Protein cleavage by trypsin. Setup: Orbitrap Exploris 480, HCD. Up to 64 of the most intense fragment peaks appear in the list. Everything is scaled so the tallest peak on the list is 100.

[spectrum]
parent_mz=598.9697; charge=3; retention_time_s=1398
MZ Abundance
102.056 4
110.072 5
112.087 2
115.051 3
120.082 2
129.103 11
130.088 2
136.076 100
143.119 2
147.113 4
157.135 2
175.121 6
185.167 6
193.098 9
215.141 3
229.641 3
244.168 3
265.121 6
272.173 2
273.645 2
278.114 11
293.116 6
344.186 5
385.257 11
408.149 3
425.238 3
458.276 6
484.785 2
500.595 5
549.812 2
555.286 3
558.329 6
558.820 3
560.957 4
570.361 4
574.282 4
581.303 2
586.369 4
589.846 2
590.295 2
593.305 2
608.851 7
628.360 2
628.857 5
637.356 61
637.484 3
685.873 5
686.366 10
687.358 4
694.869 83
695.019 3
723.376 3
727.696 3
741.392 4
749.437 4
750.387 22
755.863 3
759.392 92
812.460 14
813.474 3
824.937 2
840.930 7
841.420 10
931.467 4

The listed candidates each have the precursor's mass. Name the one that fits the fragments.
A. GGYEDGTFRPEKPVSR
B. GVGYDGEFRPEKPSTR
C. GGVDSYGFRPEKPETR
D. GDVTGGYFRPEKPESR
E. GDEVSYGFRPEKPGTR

Answer: A
Looking at matched b and y ions, we get 14 for A, 1 for B, 4 for C, 1 for D and 2 for E.

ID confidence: very high, 99%
Fragment ions: 175.12: y1; 458.28: y4; 229.64: y4(2+); 586.37: y5; 812.46: y7; 484.79: y8(2+); 558.33: y9(2+); 608.85: y10(2+); 637.36: y11(2+); 694.87: y12(2+); 759.39: y13(2+); 840.93: y14(2+); 115.05: b2; 278.11: b3; 549.81: y9-NH3(2+); 628.36: y11-H2O(2+); 685.87: y12-H2O(2+); 686.37: y12-NH3(2+); 750.39: y13-H2O(2+); 265.12: internal YE-CO; 293.12: internal YE; 102.06: imm. E; 112.09: imm. R-NH3; 120.08: imm. F; 136.08: imm. Y